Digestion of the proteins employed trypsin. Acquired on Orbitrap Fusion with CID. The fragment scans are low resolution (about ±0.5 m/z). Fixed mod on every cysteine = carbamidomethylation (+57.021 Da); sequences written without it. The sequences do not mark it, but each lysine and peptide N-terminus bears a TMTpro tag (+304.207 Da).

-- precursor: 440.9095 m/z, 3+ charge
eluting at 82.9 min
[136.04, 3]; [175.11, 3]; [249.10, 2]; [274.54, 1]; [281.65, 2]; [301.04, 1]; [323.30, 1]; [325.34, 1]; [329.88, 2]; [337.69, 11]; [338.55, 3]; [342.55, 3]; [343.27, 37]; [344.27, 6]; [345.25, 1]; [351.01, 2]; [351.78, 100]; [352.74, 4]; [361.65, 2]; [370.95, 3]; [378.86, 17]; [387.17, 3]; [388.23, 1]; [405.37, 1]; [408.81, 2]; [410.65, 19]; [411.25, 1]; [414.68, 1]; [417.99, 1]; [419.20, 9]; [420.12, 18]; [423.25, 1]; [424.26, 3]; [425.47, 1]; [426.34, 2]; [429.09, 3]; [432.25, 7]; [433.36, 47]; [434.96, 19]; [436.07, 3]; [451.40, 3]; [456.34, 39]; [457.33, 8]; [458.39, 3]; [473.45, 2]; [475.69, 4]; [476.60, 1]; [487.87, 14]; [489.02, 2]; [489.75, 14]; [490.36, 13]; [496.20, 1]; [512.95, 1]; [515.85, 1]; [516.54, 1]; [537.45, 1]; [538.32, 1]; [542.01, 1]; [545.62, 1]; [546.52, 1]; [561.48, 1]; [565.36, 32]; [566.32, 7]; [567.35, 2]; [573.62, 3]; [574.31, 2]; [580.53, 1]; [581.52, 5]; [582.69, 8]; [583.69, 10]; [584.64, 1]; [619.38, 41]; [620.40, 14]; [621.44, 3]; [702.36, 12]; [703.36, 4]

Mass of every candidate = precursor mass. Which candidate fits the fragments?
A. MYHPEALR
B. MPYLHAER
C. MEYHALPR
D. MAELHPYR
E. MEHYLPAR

Answer E: MEHYLPAR. The counts of b and y ions that match are 5 for A, 4 for B, 7 for C, 6 for D and 13 for E.

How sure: high
Fragment ions: 175.11 y1 +R, 343.27 y3 +PA, 456.34 y4 +L, 619.38 y5 +Y, 378.86 y6(2+) +H, 565.36 b2 +ME, 702.36 b3 +H, 351.78 b3(2+), 433.36 b4(2+) +Y, 489.75 b5(2+) +L, 136.04 Imm-Y, 457.33 y4 M+1, 566.32 b2 M+1, 620.40 y5 M+1, 703.36 b3 M+1